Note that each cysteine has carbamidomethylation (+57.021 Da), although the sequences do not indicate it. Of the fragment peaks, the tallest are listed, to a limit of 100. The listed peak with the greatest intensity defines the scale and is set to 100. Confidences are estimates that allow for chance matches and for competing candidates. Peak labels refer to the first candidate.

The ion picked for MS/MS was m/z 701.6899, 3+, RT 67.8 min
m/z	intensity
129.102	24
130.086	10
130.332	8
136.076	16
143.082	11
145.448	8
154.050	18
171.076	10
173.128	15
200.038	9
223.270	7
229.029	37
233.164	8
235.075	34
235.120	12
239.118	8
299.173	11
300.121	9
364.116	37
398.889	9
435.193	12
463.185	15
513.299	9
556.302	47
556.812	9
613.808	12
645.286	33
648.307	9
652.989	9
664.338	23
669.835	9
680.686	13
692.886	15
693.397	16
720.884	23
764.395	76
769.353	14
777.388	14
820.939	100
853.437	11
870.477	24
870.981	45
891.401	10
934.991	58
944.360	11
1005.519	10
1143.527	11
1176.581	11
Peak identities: 556.302 = y12++, 613.808 = y13++ +D, 664.338 = y14++ +T, 720.884 = y15++ +I, 764.395 = y16++ +S, 820.939 = y17++ +L, 870.477 = y18++ +V, 934.991 = y19++ +E, 235.075 = b2 +SM(+15.99), 364.116 = b3 +E, 463.185 = b4 +V, 171.076 = b2-CH4SO, 300.121 = b3-CH4SO, 645.286 = b6-H2O, 435.193 = a4, 870.981 = y18++ iso1
Ranked matches:
1. SM(+15.99)EVLSITDAGGGGSPVPTRR - 90%
Elemental formula: C86H147N27O32S; Theoretical neutral mass: 2102.0426 Da; Organism: Homo sapiens; Observed mass: 2102.048 Da; Residues the ladder does not order: S1-M2, A10-R21

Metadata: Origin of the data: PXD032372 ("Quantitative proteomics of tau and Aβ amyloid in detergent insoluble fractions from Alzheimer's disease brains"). The material is from Homo sapiens. Sample conditions: material: frontal cortex; clinical group: Alzheimer's disease. The protease here was trypsin. Precursors were fragmented using HCD; instrument: Orbitrap Eclipse.